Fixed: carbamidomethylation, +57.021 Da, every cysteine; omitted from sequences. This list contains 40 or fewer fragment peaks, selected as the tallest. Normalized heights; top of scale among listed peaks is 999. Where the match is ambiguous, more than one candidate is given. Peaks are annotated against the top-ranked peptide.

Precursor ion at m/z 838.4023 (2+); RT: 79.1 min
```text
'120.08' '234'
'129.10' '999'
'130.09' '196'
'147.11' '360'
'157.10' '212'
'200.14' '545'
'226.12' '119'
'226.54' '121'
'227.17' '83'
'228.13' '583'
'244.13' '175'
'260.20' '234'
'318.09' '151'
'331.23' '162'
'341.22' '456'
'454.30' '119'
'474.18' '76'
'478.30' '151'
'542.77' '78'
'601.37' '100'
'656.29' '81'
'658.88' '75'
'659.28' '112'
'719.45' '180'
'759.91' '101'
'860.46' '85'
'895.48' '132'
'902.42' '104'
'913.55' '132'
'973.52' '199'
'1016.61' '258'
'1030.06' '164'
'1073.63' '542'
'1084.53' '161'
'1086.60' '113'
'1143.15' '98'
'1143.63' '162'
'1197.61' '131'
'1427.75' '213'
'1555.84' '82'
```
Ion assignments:
  120.08 immonium F
  129.10 y1-H2O
  130.09 y1-NH3
  147.11 y1
  656.29 y6
  902.42 y8
Sequence: QFGDGGLVFVSSDYGK
Match confidence: 60%
Other candidates: none of these [40%]
Another precursor seems to contribute: NILLLGVAYKGNIDDLRESPALK [z=3] - b2 228.13, y2 260.20, y3 331.23, b3 341.22, b4 454.30, y8 913.55, y13 1427.75, y14 1555.84

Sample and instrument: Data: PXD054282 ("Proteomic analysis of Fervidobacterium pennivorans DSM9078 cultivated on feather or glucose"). Material from Fervidobacterium pennivorans DSM 9078 was analysed. Sample conditions: strain: DSM 9078; genome: CP003260. Protein digestion was performed with trypsin. The instrument used was Orbitrap Exploris 480.